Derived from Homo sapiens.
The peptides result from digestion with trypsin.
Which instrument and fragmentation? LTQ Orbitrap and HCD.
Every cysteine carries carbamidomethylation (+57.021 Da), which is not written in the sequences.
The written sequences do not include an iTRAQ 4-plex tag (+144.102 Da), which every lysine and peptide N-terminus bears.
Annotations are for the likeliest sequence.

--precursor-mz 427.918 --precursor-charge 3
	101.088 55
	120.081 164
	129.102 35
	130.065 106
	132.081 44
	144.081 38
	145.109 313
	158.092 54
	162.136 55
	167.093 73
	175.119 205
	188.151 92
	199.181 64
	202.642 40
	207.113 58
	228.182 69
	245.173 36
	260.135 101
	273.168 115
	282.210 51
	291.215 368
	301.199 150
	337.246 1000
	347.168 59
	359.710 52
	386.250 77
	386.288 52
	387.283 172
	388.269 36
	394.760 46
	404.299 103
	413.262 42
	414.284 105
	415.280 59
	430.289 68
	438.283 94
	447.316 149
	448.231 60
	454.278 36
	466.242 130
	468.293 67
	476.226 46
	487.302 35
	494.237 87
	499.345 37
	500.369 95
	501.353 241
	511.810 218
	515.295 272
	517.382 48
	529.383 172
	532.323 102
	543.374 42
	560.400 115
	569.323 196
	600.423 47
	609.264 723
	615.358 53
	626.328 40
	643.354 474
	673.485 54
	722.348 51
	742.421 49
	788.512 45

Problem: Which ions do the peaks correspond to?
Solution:
175.119 → y1
447.316 → y2
560.400 → y3
673.485 → y4
337.246 → y4++
788.512 → y5
394.760 → y5++
468.293 → y6++
511.810 → y7++
260.135 → b1
347.168 → b2
494.237 → b3
609.264 → b4
722.348 → b5
158.092 → y1-NH3
430.289 → y2-NH3
543.374 → y3-NH3
386.250 → y5-NH3++
476.226 → b3-H2O
466.242 → a3
386.288 → internal IK
120.081 → imm(F)
145.109 → cleaved tag

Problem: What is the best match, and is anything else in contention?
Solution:
#1 DSFDIIKR [high]

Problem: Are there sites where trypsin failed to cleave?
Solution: Cleavage was missed after K7, for a total of 1.

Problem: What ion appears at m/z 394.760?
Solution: The annotation at m/z 394.760 is y5++, which stands for the last 5 residues (DIIKR), charge 2+.

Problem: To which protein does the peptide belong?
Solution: Fibulin-1 (FBLN1, P23142), residues 643 to 650.

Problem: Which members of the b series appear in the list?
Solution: b1, b2, b3, b4 and b5.